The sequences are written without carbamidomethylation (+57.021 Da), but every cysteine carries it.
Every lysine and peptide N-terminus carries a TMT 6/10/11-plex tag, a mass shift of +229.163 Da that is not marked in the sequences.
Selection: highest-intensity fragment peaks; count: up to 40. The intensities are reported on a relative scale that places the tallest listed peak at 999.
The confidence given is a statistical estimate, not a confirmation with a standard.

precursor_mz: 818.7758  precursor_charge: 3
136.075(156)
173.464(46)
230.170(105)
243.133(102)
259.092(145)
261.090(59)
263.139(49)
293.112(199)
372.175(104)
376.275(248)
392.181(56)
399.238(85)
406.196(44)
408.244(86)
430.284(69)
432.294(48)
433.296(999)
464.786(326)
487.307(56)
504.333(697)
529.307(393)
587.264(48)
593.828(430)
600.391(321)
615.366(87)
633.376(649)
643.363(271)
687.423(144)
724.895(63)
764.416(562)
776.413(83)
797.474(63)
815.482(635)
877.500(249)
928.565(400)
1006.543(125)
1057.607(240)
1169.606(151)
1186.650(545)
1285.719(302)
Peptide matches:
  TVGLSQLQ[Deamidated]EVYELMEAGK	0.99
Formula: C103[13C]8H182N22[15N]2O35S
Calculated monoisotopic mass: 2453.3129 Da
From protein: alcohol dehydrogenase (CTHT_0004620, G0RXX4)
Protein positions: 325-342
Organism: Chaetomium thermophilum
Measured neutral mass: 2453.306 Da
Residues whose order the peaks leave open: T1-V2
Ion assignments: [(433.296, "y2"), (504.333, "y3"), (633.376, "y4"), (815.482, "b6"), (764.416, "y5"), (1186.650, "b9"), (928.565, "b7"), (600.391, "b4"), (1285.719, "b10"), (877.500, "y6"), (376.275, "y1"), (1057.607, "b8"), (293.112, "internal YE"), (136.075, "Imm-Y"), (1169.606, "y8"), (259.092, "internal Q[Deamidated]E"), (687.423, "b5"), (1006.543, "y7"), (230.170, "whole tag"), (372.175, "internal LQ[Deamidated]E"), (243.133, "internal LQ[Deamidated]"), (615.366, "y4-H2O"), (430.284, "b2"), (797.474, "b6-H2O"), (261.090, "internal ME"), (487.307, "b3"), (392.181, "internal EVY"), (263.139, "internal VY"), (406.196, "internal YEL")]

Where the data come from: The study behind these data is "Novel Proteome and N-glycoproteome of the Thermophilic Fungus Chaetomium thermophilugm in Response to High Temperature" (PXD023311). The sample derives from Thermochaetoides thermophila. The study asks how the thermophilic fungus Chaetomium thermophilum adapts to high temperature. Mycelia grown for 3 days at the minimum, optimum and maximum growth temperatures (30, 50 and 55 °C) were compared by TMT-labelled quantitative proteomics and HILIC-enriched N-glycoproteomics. Recorded for this sample: strain: CGMCC 3.17990; material: mycelium; medium: CCM medium; time: 3 days growth; temperature: 30, 50 and 55 °C mixed in one TMT set; fraction: 18. Protein cleavage by trypsin. Fragment spectra were generated by HCD and measured on Q Exactive Plus.